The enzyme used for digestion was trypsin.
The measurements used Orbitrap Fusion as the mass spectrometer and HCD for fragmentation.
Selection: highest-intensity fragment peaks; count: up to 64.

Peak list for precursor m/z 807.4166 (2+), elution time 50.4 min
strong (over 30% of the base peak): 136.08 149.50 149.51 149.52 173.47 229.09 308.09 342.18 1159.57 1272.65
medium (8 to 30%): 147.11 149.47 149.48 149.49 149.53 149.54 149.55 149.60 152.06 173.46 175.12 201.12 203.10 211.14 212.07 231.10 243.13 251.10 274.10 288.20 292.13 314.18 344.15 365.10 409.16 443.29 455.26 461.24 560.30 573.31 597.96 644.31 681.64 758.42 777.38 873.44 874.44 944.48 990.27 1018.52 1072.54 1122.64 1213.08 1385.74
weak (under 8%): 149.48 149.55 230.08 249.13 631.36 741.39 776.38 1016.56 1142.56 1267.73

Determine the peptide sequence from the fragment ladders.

Precursor m/z = 807.4166, charge = 2+, neutral mass = 1612.819 Da.

y fragments, read from the C-terminus, starting with one water and one proton (19.018):
y1 175.12: +156.10 = R
y2 288.20: +113.08 = L/I
y? 758.42: +470.22 = an open gap
y? 873.44: +115.02 = D
y? 944.48: +71.04 = A
y? 1072.54: +128.06 = Q
y? 1159.57: +87.03 = S
y? 1272.65: +113.08 = L/I
y? 1385.74: +113.09 = L/I
Difference between MH+ and the last y ion: 228.09 = a gap that could be M + P, or N + N

b ions, from the N-terminus, starting at a proton (1.007):
b2 229.09: +228.08 = a gap that could be M + P, or N + N
b3 342.18: +113.09 = L/I
b4 455.26: +113.08 = L/I
b? 741.39: +286.13 = an open gap

Together the steps give [228.08 Da]LLSQAD[470.22 Da]LR, with each open stretch written as its mass. L stands for leucine or isoleucine, which have the same mass.

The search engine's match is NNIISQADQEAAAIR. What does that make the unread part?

NN weighs 228.086, for the gap of 228.08.
QEAAA weighs 470.213, for the gap of 470.22.
Calculated mass 1612.817 Da; observed 1612.819 Da.

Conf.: high, 99%
Peaks accounted for:
175.12 y1+
212.07 b2-NH3+
229.09 b2+
288.20 y2+
314.18 a3+
342.18 b3+
455.26 b4+
741.39 b7+
758.42 y7+
873.44 y8+
944.48 y9+
1072.54 y10+
1159.57 y11+
1272.65 y12+
1385.74 y13+